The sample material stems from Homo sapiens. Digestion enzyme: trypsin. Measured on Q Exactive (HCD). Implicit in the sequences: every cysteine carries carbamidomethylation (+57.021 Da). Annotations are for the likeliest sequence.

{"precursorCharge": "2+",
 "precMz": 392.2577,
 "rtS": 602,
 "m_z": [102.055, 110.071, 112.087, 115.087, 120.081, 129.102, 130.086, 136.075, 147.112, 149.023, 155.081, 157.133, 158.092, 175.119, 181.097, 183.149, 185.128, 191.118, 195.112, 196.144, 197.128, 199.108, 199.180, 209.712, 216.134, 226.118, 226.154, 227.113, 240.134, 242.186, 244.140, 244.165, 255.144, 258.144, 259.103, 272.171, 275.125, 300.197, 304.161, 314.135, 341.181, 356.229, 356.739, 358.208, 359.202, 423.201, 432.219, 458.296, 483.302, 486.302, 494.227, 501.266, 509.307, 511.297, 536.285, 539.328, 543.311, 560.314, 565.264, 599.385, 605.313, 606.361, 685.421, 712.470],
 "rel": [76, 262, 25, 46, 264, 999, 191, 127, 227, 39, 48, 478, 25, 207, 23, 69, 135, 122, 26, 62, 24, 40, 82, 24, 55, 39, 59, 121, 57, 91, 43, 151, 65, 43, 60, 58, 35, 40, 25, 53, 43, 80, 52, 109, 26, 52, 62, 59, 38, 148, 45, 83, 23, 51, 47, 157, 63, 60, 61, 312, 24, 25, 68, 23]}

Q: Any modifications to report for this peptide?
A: No modification to report.

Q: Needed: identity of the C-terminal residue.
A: Lysine, K.

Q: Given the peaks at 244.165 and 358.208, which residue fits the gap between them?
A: The peaks are 114.043 apart, matching asparagine (N) with residue mass 114.043.

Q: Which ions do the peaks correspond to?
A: y1-H2O = 129.102, y1-NH3 = 130.086, y1 = 147.112, a2 = 157.133, b2 = 185.128, y2-H2O = 226.154, y2 = 244.165, y5 2+ = 300.197, y3-NH3 = 341.181, internal LKN = 356.229, y6 2+ = 356.739, y3 = 358.208, y4 = 486.302, y5 = 599.385, y6 = 712.470

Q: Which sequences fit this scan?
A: ALLKNPK (99%)

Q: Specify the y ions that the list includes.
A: y1, y2, y3, y4, y5 and y6.

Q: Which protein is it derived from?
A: ATP-binding cassette sub-family B member 10, mitochondrial (ABCB10, Q9NRK6), residues 647 to 653.

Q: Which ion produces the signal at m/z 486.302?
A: What appears at m/z 486.302 is y4, namely the last 4 residues (KNPK), charge 1+.